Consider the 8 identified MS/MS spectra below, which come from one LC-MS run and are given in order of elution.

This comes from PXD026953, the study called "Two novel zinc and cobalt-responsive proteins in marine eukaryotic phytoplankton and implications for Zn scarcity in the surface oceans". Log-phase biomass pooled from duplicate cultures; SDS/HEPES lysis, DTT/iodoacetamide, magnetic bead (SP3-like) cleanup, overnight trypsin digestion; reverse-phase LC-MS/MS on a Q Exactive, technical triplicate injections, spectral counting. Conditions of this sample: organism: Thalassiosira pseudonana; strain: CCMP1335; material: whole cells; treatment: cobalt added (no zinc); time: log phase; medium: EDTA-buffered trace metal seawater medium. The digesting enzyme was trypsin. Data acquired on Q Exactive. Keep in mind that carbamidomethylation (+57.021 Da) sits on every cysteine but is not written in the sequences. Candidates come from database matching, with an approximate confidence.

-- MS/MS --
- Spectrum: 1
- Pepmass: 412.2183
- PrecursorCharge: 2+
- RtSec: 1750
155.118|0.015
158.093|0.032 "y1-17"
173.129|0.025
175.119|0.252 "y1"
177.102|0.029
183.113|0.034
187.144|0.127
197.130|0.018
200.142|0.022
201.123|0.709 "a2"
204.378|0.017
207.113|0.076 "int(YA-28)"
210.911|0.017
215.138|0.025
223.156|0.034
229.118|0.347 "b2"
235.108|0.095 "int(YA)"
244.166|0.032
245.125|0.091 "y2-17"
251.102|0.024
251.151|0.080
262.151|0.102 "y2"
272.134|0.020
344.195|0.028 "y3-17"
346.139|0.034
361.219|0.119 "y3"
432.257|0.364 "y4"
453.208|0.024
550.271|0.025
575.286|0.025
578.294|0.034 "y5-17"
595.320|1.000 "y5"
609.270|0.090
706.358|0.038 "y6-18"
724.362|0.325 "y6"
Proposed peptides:
- VEYAVSR [99%]

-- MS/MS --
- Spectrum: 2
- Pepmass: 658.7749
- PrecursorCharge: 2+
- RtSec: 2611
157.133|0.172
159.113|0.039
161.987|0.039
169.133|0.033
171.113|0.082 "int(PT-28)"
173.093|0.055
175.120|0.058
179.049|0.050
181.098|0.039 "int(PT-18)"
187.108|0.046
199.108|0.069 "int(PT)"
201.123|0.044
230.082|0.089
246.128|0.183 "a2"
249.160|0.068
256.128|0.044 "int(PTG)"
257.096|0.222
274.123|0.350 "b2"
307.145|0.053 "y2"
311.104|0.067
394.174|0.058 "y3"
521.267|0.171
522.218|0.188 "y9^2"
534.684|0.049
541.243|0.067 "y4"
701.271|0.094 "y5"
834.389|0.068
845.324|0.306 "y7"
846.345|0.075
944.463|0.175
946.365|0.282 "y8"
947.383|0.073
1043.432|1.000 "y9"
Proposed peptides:
- LCPTGSCFSCK [99%]

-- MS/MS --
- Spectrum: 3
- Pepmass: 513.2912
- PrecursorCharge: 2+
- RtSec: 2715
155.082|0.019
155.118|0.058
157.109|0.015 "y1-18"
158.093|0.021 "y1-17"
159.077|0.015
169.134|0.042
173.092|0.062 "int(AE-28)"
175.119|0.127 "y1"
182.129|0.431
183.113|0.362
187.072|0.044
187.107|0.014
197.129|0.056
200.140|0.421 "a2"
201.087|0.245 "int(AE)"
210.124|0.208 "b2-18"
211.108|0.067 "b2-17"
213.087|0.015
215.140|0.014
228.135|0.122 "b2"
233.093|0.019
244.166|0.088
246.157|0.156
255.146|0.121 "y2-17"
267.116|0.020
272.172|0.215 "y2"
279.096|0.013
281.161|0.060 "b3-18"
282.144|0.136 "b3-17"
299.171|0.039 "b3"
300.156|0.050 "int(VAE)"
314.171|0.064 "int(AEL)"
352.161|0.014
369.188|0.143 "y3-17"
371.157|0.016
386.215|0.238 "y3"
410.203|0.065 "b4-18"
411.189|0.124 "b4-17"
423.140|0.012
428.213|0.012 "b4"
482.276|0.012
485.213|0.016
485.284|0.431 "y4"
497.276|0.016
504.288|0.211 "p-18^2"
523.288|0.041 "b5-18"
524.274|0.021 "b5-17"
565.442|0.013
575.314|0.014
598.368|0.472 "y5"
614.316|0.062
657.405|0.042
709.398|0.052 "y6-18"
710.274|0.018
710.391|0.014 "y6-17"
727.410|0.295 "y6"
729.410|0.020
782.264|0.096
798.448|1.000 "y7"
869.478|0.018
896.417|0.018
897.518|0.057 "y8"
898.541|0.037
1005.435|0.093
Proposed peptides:
- QVAELVNPR [99%]

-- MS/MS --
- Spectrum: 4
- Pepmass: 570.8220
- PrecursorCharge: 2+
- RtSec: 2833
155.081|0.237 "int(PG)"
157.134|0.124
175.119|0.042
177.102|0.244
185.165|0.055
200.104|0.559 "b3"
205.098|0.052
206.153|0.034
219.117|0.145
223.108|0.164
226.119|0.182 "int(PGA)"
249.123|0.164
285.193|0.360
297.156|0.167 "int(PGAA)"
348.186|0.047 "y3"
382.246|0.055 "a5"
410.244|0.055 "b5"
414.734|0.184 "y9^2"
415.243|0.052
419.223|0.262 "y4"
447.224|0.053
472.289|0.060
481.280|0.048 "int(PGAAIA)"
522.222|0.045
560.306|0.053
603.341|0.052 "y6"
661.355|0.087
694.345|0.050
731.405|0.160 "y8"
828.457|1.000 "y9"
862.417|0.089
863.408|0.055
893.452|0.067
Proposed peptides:
- AGAIPGAAIANSK [99%]

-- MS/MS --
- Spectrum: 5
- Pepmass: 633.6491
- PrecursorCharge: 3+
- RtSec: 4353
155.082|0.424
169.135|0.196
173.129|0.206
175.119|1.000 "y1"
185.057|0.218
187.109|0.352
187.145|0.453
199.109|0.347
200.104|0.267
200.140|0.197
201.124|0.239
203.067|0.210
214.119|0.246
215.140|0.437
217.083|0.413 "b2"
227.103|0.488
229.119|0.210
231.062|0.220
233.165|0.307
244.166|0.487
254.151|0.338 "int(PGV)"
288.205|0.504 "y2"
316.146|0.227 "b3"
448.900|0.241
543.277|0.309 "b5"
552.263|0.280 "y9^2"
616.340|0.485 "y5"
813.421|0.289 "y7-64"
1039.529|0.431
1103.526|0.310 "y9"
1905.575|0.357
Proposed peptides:
- TDVNLPGVPENM[Oxidation]AQEIR [90%]

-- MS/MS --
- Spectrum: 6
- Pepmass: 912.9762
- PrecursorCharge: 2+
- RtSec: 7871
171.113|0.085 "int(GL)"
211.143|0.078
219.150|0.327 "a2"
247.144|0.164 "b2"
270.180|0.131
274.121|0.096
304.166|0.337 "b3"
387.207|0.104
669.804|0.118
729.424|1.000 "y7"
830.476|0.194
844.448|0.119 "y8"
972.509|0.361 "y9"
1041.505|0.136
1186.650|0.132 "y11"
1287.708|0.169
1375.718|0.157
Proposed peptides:
- VFGFSTTLQDPSGLLSR [90%]

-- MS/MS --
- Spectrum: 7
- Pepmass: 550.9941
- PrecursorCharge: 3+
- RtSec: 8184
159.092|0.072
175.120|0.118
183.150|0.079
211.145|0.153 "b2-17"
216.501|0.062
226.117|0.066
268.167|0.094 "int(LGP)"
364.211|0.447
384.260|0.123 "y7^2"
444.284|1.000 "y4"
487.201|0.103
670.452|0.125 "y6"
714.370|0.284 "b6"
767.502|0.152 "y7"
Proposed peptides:
- VKDEEILGPLIPSIK [90%]

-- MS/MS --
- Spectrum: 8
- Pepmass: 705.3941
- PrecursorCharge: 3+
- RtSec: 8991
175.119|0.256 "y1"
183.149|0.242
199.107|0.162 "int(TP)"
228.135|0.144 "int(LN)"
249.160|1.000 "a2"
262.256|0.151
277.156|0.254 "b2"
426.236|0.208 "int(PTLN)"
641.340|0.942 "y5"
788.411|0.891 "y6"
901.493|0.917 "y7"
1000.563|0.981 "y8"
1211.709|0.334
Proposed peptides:
- YITTPTLNPIVIFGYVFR [90%]